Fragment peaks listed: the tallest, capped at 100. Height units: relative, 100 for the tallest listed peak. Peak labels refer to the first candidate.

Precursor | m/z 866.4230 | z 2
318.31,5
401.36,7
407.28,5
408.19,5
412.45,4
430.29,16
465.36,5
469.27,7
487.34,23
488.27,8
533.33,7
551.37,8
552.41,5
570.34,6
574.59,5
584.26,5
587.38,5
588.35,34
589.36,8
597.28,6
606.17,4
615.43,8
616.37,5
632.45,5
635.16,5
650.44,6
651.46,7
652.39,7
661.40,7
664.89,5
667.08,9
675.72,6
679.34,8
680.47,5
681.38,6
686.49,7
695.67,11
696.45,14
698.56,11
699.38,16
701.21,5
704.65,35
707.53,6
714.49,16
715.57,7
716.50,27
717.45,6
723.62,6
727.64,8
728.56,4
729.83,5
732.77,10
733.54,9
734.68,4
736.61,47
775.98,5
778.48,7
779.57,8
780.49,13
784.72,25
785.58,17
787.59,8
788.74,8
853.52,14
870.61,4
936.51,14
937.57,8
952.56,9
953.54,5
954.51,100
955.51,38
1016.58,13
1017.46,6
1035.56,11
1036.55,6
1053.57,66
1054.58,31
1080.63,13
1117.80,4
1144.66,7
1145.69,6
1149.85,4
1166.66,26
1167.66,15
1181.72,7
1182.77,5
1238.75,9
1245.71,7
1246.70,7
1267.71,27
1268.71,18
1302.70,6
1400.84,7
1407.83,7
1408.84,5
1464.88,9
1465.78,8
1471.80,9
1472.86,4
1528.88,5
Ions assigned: {"954.51": "y(9)", "1053.57": "y(10)", "736.61": "y(14)^2+", "955.51": "y(9) isotope", "588.35": "y(6)", "1054.58": "y(10) isotope", "1267.71": "y(12)", "716.50": "y(7)", "1166.66": "y(11)", "487.34": "y(5)", "1268.71": "y(12) isotope", "699.38": "y(7)-NH3", "430.29": "y(4)", "1167.66": "y(11) isotope", "936.51": "y(9)-H2O", "853.52": "y(8)", "1016.58": "b(9)", "1035.56": "y(10)-H2O", "1471.80": "y(14)", "937.57": "y(9)-H2O isotope", "589.36": "y(6) isotope", "488.27": "y(5) isotope", "679.34": "b(6)", "1245.71": "b(11)", "778.48": "b(7)", "1246.70": "b(11) isotope", "661.40": "b(6)-H2O", "651.46": "a(6)", "1144.66": "b(10)", "1302.70": "b(12)", "717.45": "y(7) isotope", "570.34": "y(6)-H2O", "1017.46": "b(9) isotope", "1145.69": "b(10) isotope", "1528.88": "b(14)", "465.36": "b(4)", "318.31": "b(3)", "1472.86": "y(14) isotope"}
Hits: {"M[+15.9949]IGM[+15.9949]TLVTHQTGPEGK": "99%"}
PTMs: oxidation on M1 and oxidation on M4; Chemical formula: C72H122N20O25S2; Matched intensity: 58%; Bonds covered: 12 of 15; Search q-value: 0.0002

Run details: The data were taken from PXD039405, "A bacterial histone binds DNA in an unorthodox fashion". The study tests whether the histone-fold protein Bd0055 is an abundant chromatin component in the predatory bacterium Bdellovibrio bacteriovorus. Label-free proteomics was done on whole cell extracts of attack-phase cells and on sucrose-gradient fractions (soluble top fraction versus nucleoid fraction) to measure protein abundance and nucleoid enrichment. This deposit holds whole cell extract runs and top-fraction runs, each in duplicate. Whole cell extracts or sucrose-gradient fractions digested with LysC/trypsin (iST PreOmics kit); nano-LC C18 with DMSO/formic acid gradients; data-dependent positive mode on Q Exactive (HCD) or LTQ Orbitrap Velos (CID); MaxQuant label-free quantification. Protein cleavage by trypsin. Peptide fragmentation: CID. The fragment scans are low resolution (about ±0.5 m/z).